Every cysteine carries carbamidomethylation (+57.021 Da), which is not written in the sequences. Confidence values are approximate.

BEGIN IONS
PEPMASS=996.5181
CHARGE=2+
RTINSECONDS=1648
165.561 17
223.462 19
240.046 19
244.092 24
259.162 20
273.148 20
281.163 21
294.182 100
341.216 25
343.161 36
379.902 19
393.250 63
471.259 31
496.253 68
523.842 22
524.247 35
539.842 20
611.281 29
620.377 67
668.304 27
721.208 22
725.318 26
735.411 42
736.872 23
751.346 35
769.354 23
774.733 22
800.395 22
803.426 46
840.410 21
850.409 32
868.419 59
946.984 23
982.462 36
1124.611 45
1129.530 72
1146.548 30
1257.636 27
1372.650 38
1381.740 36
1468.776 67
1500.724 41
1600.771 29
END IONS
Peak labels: 244.092 = internal DGA; 294.182 = y2; 343.161 = internal DGAV; 393.250 = y3; 496.253 = a5; 524.247 = b5; 611.281 = b6; 620.377 = y6; 668.304 = b7; 735.411 = y7; 751.346 = b8-H2O; 769.354 = b8; 800.395 = b16(2+); 803.426 = y15(2+); 850.409 = b9-H2O; 868.419 = b9; 946.984 = y18(2+); 982.462 = b10; 1124.611 = y10; 1129.530 = b11; 1257.636 = b12; 1372.650 = b13; 1381.740 = y13; 1468.776 = y14; 1500.724 = b15
Assignment: VTGEHSGTVNFKDGAVVFK
Certainty: 90%
Alternatives: none
PTMs: none
Theoretical neutral mass: 1991.0112 Da
Error: +5.2 ppm
Explained intensity: 73%
Stretches of unproven order: T2-E4, G14-A15, F18-K19

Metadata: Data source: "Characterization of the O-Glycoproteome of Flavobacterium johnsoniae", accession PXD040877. The sample comes from Flavobacterium johnsoniae UW101. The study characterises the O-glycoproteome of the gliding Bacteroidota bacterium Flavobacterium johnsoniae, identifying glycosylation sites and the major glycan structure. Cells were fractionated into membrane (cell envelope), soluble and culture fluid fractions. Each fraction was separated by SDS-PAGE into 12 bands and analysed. Sample conditions: strain: UW101; extract: SDS-PAGE gel bands, trypsin digest. Digest: trypsin. Tandem mass spectra were obtained on Orbitrap Fusion Lumos.